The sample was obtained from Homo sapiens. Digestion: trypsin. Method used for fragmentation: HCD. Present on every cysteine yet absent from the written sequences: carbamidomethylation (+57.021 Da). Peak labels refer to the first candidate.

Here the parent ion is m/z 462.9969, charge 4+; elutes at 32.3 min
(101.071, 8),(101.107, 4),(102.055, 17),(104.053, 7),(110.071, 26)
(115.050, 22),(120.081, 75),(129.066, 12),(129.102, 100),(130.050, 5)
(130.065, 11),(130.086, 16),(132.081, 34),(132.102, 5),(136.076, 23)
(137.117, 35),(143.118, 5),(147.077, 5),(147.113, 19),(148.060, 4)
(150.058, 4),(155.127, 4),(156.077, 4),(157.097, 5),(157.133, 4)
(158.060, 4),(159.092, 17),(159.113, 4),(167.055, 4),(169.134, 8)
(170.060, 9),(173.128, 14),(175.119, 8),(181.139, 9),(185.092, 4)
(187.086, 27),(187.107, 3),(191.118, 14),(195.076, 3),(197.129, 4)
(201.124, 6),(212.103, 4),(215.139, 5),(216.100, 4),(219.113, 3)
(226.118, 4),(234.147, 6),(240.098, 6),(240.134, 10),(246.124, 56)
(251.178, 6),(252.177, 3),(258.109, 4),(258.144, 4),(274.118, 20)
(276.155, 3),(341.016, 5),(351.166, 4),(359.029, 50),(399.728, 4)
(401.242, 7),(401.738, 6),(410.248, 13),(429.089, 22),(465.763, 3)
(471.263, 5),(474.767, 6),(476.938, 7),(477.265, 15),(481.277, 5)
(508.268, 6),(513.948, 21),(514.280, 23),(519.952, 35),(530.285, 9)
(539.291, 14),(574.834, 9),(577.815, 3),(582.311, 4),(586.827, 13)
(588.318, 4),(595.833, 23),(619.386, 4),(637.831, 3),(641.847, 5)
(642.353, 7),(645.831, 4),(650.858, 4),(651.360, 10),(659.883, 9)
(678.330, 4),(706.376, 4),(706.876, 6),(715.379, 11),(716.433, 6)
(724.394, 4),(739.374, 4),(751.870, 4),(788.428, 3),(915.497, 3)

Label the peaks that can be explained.
101.071 (immonium Q), 101.107 (immonium K), 102.055 (immonium E), 104.053 (immonium M), 129.102 (y1-H2O), 130.086 (y1-NH3), 147.113 (y1), 159.092 (immonium W), 246.124 (a2), 258.144 (y2-H2O), 274.118 (b2), 276.155 (y2), 401.242 (y6-H2O^2), 401.738 (y6-NH3^2), 410.248 (y6^2), 465.763 (y7-H2O^2), 474.767 (y7^2), 530.285 (y8-H2O^2), 539.291 (y8^2), 586.827 (y9-H2O^2), 595.833 (y9^2), 651.360 (y10-NH3^2), 659.883 (y10^2), 788.428 (y12^2)

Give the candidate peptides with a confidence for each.
SWEQKLEEMRKKEK
Confidence: confident

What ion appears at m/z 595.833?
Peak at m/z 595.833, assigned y9^2: the last 9 residues (LEEMRKKEK), charge 2+.

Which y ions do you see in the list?
y1, y2, y6, y7, y8, y9, y10 and y12.